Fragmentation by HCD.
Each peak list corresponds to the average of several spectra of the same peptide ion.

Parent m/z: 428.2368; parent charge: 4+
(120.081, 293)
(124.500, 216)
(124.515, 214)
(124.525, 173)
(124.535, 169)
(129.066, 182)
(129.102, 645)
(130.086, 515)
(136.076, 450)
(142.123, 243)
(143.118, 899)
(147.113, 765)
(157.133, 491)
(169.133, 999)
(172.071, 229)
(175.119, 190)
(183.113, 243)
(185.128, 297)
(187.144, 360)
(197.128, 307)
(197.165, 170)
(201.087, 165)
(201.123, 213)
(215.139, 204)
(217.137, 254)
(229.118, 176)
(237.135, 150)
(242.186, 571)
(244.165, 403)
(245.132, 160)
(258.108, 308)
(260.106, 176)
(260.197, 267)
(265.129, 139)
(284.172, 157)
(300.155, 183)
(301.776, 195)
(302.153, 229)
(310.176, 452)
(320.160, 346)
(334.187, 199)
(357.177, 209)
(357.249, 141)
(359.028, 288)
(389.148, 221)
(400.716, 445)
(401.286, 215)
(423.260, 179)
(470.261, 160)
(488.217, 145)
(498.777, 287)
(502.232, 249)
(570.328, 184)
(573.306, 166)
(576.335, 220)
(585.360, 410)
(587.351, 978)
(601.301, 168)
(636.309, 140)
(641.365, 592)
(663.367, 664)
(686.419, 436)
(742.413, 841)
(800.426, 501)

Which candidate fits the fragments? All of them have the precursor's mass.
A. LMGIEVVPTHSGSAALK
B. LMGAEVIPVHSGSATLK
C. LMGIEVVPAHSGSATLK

Answer: B, LMGAEVIPVHSGSATLK.

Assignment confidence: 0.99
Ion assignments: 147.113 [y1], 260.197 [y2], 576.335 [y6], 663.367 [y7], 800.426 [y8], 400.716 [y8^2], 498.777 [y10^2], 470.261 [y14^3], 245.132 [b2], 302.153 [b3], 502.232 [b5], 601.301 [b6], 129.102 [y1-H2O], 130.086 [y1-NH3], 242.186 [y2-H2O], 217.137 [a2], 573.306 [a6], 258.108 [int(GAE)], 260.106 [int(MGA)], 300.155 [int(AEV)], 334.187 [int(PVH)], 357.177 [int(GAEV)], 389.148 [int(MGAE)]